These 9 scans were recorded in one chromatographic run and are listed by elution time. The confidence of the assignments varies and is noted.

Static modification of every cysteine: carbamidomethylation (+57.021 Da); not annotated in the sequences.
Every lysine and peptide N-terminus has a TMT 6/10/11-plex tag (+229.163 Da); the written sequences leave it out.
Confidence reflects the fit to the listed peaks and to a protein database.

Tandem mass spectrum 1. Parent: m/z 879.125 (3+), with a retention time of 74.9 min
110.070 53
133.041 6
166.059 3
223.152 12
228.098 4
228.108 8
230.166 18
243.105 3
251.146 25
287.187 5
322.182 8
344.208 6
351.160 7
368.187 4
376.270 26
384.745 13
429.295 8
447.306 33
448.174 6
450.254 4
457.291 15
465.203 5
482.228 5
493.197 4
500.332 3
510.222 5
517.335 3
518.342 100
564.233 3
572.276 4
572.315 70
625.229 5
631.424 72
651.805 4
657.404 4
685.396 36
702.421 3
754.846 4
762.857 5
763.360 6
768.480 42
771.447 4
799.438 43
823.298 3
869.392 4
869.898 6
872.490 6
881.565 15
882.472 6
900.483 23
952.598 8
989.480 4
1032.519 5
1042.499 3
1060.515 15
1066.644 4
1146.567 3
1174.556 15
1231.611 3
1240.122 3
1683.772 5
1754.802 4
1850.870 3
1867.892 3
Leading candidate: GGIDINTCNQN(-17.03)GLNALHLAAK (65%); GGIDINTCNQ(-17.03)NGLNALHLAAK (5%)
These differ only in where the modification sits.
Neutral mass: 2634.353 Da
Ion assignments for the leading candidate: 376.270 = y1, 447.306 = y2, 518.342 = y3, 631.424 = y4, 768.480 = y5, 384.745 = y5^2+, 881.565 = y6, 952.598 = y7, 1066.644 = y8, 1032.519 = y17^2+, 287.187 = b1, 344.208 = b2, 457.291 = b3, 572.315 = b4, 685.396 = b5, 799.438 = b6, 900.483 = b7, 1060.515 = b8, 1174.556 = b9, 1683.772 = b14, 1754.802 = b15, 1867.892 = b16, 500.332 = y3-H2O, 882.472 = b7-H2O, 1042.499 = b8-H2O, 1850.870 = b16-NH3, 429.295 = a3, 657.404 = a5, 771.447 = a6, 872.490 = a7, 1146.567 = a9, 223.152 = int(LH-CO), 243.105 = int(NQ), 251.146 = int(LH), 322.182 = int(ALH), 110.070 = H immonium, 133.041 = C(cam) immonium, 230.166 = cleaved tag

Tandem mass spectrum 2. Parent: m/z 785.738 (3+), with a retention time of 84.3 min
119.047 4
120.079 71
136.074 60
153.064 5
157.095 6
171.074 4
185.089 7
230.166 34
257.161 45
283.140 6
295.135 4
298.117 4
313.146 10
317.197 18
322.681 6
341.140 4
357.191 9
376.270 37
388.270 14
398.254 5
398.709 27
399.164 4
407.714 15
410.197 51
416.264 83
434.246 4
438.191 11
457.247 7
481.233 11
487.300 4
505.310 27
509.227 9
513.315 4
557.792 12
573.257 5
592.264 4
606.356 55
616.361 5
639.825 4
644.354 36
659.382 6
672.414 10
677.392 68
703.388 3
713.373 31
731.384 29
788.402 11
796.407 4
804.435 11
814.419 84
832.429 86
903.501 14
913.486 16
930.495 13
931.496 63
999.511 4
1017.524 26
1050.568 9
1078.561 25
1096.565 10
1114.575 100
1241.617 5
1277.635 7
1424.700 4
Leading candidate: SVPMSTVFYPSD(-18.01)GVATEK (80%); SVPMSTVFYPS(-18.01)DGVATEK (5%)
These differ only in where the modification sits.
Source protein: Transketolase (Tkt, P40142)
Neutral mass: 2354.192 Da
Ion assignments for the leading candidate: 376.270 = y1, 505.310 = y2, 606.356 = y3, 677.392 = y4, 930.495 = y7, 1017.524 = y8, 1114.575 = y9, 557.792 = y9^2+, 1277.635 = y10, 1424.700 = y11, 317.197 = b1, 416.264 = b2, 513.315 = b3, 644.354 = b4, 731.384 = b5, 832.429 = b6, 931.496 = b7, 1078.561 = b8, 1241.617 = b9, 487.300 = y2-H2O, 659.382 = y4-H2O, 999.511 = y8-H2O, 1096.565 = y9-H2O, 398.254 = b2-H2O, 713.373 = b5-H2O, 814.419 = b6-H2O, 913.486 = b7-H2O, 388.270 = a2, 616.361 = a4, 703.388 = a5, 804.435 = a6, 903.501 = a7, 1050.568 = a8, 157.095 = int(GV), 185.089 = int(PS), 341.140 = int(SD(-18.01)GV), 438.191 = int(PSD(-18.01)GV), 509.227 = int(PSD(-18.01)GVA), 120.079 = F immonium, 136.074 = Y immonium, 230.166 = cleaved tag

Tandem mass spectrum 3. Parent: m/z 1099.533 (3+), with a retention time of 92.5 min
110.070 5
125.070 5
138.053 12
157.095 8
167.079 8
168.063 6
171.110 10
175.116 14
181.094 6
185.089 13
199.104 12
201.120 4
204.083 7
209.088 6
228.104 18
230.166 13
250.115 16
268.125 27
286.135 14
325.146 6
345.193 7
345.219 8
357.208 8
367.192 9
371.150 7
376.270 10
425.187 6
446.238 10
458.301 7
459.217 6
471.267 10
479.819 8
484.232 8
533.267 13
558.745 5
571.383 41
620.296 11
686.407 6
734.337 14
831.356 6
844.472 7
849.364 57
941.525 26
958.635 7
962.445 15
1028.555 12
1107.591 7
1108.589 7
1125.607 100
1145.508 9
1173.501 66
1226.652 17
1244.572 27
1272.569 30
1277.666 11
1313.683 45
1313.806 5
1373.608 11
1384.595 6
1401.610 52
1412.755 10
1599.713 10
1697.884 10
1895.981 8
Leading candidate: DTSSNDIN(-17.03)GGVEPTPSTVSTPSPSADLLGLR (75%)
Neutral mass: 3295.577 Da
Ion assignments: 175.116 = y1, 345.219 = y3, 458.301 = y4, 571.383 = y5, 686.407 = y6, 844.472 = y8, 941.525 = y9, 471.267 = y9^2+, 1028.555 = y10, 1125.607 = y11, 1226.652 = y12, 1313.683 = y13, 1412.755 = y14, 1697.884 = y17, 1895.981 = y19, 345.193 = b1, 446.238 = b2, 533.267 = b3, 620.296 = b4, 734.337 = b5, 849.364 = b6, 962.445 = b7, 1173.501 = b10, 1272.569 = b11, 1401.610 = b12, 1599.713 = b14, 1107.591 = y11-H2O, 1108.589 = y11-NH3, 831.356 = b6-H2O, 1384.595 = b12-NH3, 1145.508 = a10, 1244.572 = a11, 1373.608 = a12, 157.095 = int(GV), 167.079 = int(PS-H2O), 171.110 = int(LG), 181.094 = int(PT-H2O), 185.089 = int(PS), 199.104 = int(PT), 201.120 = int(TV), 268.125 = int(IN(-17.03)G), 286.135 = int(GVE), 325.146 = int(IN(-17.03)GG), 371.150 = int(PSAD), 484.232 = int(PTPST), 230.166 = cleaved tag

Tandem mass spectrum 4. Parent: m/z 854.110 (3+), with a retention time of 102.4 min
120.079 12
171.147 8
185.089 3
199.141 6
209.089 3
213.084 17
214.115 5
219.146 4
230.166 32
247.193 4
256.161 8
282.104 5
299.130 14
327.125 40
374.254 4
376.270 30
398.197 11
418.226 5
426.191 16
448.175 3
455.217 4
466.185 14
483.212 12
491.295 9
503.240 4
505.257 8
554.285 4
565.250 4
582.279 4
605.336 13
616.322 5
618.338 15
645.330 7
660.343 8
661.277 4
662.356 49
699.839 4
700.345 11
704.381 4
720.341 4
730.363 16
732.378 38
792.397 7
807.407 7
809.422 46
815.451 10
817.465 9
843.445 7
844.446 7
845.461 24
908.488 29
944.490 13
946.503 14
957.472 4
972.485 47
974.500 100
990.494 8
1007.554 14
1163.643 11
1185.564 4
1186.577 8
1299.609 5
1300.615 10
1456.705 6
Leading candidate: GM(+15.99)S(-18.01)LNLEPDNVGVVVFGNDK (85%)
Calculated mass: 2559.3409 Da
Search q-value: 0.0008
Source protein: ATP synthase F(1) complex subunit alpha, mitochondrial (Atp5f1a, Q03265)
Neutral mass: 2559.308 Da
Order not shown by the fragments: G1-S3, P8-V11, G12-V13
Ion assignments: 376.270 = y1, 491.295 = y2, 605.336 = y3, 662.356 = y4, 809.422 = y5, 908.488 = y6, 1007.554 = y7, 1163.643 = y9, 503.240 = b3, 616.322 = b4, 730.363 = b5, 843.445 = b6, 972.485 = b7, 645.330 = y4-NH3, 792.397 = y5-NH3, 815.451 = a6, 944.490 = a7, 256.161 = int(VGV), 327.125 = int(PDN), 426.191 = int(PDNV), 483.212 = int(PDNVG), 582.279 = int(PDNVGV), 120.079 = F immonium, 230.166 = cleaved tag, 844.446 = b6 isotope

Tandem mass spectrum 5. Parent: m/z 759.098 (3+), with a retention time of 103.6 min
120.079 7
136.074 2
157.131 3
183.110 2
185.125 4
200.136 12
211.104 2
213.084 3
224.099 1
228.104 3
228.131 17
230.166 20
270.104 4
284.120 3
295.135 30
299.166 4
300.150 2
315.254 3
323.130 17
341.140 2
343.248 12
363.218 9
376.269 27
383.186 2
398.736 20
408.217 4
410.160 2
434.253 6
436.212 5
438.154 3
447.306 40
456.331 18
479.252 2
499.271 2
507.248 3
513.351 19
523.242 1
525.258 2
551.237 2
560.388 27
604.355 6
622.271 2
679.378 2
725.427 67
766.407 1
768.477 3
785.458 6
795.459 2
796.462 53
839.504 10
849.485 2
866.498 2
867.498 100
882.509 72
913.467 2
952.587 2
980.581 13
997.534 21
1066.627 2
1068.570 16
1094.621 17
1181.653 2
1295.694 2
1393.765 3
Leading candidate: LLGPDAAINLADPD(-18.01)GALAK (85%)
Calculated mass: 2274.2989 Da
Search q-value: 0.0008
Source protein: Dynactin subunit 2 (Dctn2, Q99KJ8)
Neutral mass: 2274.272 Da
Order not shown by the fragments: P4-D5, D14-A16
Ion assignments: 376.269 = y1, 447.306 = y2, 560.388 = y3, 785.458 = y6, 882.509 = y7, 997.534 = y8, 499.271 = y8^2+, 1068.570 = y9, 1181.653 = y10, 1295.694 = y11, 343.248 = b1, 456.331 = b2, 513.351 = b3, 725.427 = b5, 796.462 = b6, 867.498 = b7, 980.581 = b8, 1094.621 = b9, 1393.765 = b12, 849.485 = b7-H2O, 315.254 = a1, 839.504 = a7, 952.587 = a8, 1066.627 = a9, 157.131 = int(AI-CO), 185.125 = int(AI), 200.136 = int(IN-CO), 213.084 = int(PD), 228.131 = int(IN), 270.104 = int(GPD), 284.120 = int(PDA), 299.166 = int(AIN), 300.150 = int(LAD), 323.130 = int(PD(-18.01)GA), 341.140 = int(GPDA), 383.186 = int(LGPD), 436.212 = int(PD(-18.01)GAL), 507.248 = int(PD(-18.01)GALA), 230.166 = cleaved tag

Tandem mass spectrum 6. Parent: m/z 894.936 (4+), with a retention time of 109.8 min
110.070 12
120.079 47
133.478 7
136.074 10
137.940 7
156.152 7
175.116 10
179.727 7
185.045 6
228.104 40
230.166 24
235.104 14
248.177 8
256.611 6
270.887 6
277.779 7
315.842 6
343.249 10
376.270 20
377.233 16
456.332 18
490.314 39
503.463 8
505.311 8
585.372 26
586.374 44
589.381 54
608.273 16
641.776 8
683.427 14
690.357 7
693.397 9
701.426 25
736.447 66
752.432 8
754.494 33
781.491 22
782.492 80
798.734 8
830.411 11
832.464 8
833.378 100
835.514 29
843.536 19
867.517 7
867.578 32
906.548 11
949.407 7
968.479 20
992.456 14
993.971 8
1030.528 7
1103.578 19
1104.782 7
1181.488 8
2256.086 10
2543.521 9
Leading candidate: FLVFVANFDEN(+0.98)DPKTFEGVDPQNTSMR (40%); FLVFVAN(+0.98)FDENDPKTFEGVDPQNTSMR (40%); FLVFVANFDENDPKTFEGVDPQNTSMR picked at isotope +1 (5%)
Deamidation and a 13C precursor both add about 1 Da.
Source protein: Rab GDP dissociation inhibitor alpha (Gdi1, P50396)
Neutral mass: 3575.715 Da
Ion assignments for the leading candidate: 175.116 = y1, 608.273 = y5, 833.378 = y7, 968.479 = y15^2+, 377.233 = b1, 490.314 = b2, 589.381 = b3, 736.447 = b4, 835.514 = b5, 906.548 = b6, 832.464 = int(PKTFE), 120.079 = F immonium, 230.166 = cleaved tag

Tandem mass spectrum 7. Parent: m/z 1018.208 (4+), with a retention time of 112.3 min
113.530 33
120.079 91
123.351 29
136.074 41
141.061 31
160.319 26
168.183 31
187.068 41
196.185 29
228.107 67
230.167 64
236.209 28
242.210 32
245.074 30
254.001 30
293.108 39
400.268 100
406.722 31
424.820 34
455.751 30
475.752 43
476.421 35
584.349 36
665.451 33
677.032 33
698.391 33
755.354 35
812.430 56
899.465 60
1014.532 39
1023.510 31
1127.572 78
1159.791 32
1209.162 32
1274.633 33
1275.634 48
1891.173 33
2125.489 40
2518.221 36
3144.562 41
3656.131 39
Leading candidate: GLPSNNSLDFLDEEYEVPDLDGTRAPVNGCCSLEG picked at isotope +1 (45%); GLPSNNSLDFLDEEYEVPDLDGTRAPVN(+0.98)GCCSLEG (15%)
Deamidation and a 13C precursor both add about 1 Da.
Neutral mass: 4068.803 Da (M+1 peak)
Ion assignments for the leading candidate: 400.268 = b2, 584.349 = b4, 698.391 = b5, 812.430 = b6, 899.465 = b7, 1127.572 = b9, 1274.633 = b10, 187.068 = y2-H2O, 120.079 = F immonium, 136.074 = Y immonium, 230.167 = cleaved tag, 1275.634 = b10 isotope

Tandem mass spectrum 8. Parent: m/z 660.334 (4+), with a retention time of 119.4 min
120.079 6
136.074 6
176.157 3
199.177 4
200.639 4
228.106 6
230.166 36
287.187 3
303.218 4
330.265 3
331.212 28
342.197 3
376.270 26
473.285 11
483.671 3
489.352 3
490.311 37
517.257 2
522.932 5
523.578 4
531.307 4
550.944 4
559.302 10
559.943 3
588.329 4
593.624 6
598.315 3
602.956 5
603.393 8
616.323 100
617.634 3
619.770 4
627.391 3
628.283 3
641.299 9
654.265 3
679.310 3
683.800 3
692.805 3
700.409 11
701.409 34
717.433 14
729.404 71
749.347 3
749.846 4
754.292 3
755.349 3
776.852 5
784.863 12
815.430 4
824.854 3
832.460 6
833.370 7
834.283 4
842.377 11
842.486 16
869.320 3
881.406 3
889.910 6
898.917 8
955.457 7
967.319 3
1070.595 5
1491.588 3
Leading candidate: TPMGIILDALEQQEDNINK with a calcium ion in place of two protons (+37.947 Da); the site is not settled (90%)
Source protein: PRA1 family protein 3 (Arl6ip5, Q8R5J9)
Neutral mass: 2637.307 Da
Ion assignments: 376.270 = y1, 490.311 = y2, 603.393 = y3, 717.433 = y4, 832.460 = y5, 628.283 = y8^2+, 692.805 = y9^2+, 749.347 = y10^2+, 784.863 = y11^2+, 842.377 = y12^2+, 898.917 = y13^2+, 955.457 = y14^2+, 331.212 = b1, 559.302 = b3, 616.323 = b4, 729.404 = b5, 842.486 = b6, 1070.595 = b8, 473.285 = y2-NH3, 700.409 = y4-NH3, 815.430 = y5-NH3, 619.770 = y8-NH3^2+, 683.800 = y9-H2O^2+, 833.370 = y12-H2O^2+, 889.910 = y13-H2O^2+, 598.315 = b4-H2O, 303.218 = a1, 531.307 = a3, 588.329 = a4, 701.409 = a5, 342.197 = int(ILD), 230.166 = cleaved tag, 749.846 = y10^2+ isotope

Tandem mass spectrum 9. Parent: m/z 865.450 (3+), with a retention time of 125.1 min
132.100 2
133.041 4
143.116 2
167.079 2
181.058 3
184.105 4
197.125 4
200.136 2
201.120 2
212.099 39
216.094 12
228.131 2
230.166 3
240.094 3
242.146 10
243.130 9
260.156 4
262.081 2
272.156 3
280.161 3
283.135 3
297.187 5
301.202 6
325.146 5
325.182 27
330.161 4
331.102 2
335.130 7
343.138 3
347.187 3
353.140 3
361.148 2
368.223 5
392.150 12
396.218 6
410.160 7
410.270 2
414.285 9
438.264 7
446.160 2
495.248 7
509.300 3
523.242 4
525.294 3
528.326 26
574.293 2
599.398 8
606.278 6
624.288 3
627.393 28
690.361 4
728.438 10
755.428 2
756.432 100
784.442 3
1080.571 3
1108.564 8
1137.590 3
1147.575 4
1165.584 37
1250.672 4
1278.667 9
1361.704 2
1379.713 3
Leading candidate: ALNVEPDGT(-18.01)GLTCSLAPNILSQL (55%); ALNVEPD(-18.01)GTGLTCSLAPNILSQL (30%)
These differ only in where the modification sits.
Source protein: Peroxiredoxin-5, mitochondrial (Prdx5, P99029)
Neutral mass: 2593.328 Da
Ion assignments for the leading candidate: 132.100 = y1, 260.156 = y2, 347.187 = y3, 784.442 = y7, 301.202 = b1, 414.285 = b2, 528.326 = b3, 627.393 = b4, 756.432 = b5, 1108.564 = b9, 1165.584 = b10, 1278.667 = b11, 1379.713 = b12, 242.146 = y2-H2O, 243.130 = y2-NH3, 330.161 = y3-NH3, 1147.575 = b10-H2O, 1361.704 = b12-H2O, 599.398 = a4, 728.438 = a5, 1080.571 = a9, 1137.590 = a10, 1250.672 = a11, 184.105 = int(PN-CO), 200.136 = int(LN-CO), 201.120 = int(SL), 212.099 = int(PN), 216.094 = int(SQ), 228.131 = int(LN), 262.081 = int(TC), 272.156 = int(GLT), 283.135 = int(APN), 325.182 = int(PNI), 343.138 = int(CSL-H2O), 353.140 = int(PDGT(-18.01)), 361.148 = int(CSL), 396.218 = int(LAPN), 410.160 = int(PDGT(-18.01)G), 438.264 = int(PNIL), 523.242 = int(PDGT(-18.01)GL), 525.294 = int(PNILS), 133.041 = C(cam) immonium, 230.166 = cleaved tag

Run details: Sample organism: Mus musculus. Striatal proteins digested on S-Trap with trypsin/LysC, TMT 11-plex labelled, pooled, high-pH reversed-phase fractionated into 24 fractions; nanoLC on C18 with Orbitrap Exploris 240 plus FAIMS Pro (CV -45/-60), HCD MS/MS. Proteins were digested with trypsin. Acquisition details: instrument Orbitrap Exploris 240, fragmentation HCD.